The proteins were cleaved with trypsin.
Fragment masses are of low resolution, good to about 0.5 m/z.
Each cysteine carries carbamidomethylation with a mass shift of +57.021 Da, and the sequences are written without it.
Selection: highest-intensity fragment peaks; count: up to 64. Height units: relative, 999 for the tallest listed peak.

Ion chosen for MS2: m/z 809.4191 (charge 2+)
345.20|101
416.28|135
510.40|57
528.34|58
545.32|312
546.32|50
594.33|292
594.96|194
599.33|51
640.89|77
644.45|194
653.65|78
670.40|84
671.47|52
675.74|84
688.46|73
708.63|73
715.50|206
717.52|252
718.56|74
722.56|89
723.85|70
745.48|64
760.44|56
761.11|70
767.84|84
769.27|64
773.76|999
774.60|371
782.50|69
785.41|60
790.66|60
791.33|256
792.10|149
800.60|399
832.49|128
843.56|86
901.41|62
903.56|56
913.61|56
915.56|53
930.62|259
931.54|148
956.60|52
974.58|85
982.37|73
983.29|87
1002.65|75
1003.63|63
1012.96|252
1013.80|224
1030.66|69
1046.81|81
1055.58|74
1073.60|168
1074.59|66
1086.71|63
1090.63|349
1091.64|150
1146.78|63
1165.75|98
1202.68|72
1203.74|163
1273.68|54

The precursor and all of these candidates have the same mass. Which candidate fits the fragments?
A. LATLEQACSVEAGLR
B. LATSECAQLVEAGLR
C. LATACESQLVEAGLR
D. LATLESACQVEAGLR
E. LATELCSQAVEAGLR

Choose E, LATELCSQAVEAGLR. Matched b and y ions by option: 11 for A, 10 for B, 9 for C, 12 for D and 17 for E.

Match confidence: confident
Annotation: parent-H2O++ at 800.60; y10+ at 1090.63; y5+ at 545.32; y9+ at 930.62; y13++ at 717.52; y7+ at 715.50; y6+ at 644.45; b10+ at 1073.60; y11+ at 1203.74; y10+ 13C at 1091.64; y9+ 13C at 931.54; y4+ at 416.28; y3+ at 345.20; y8+ at 843.56; b9+ at 974.58; b6-H2O+ at 670.40; b10-H2O+ at 1055.58; b6+ at 688.46; b11+ at 1202.68; b10+ 13C at 1074.59; b5-H2O+ at 510.40; b8+ at 903.56; y9-NH3+ at 913.61; b12+ at 1273.68; b9-H2O+ at 956.60; y5+ 13C at 546.32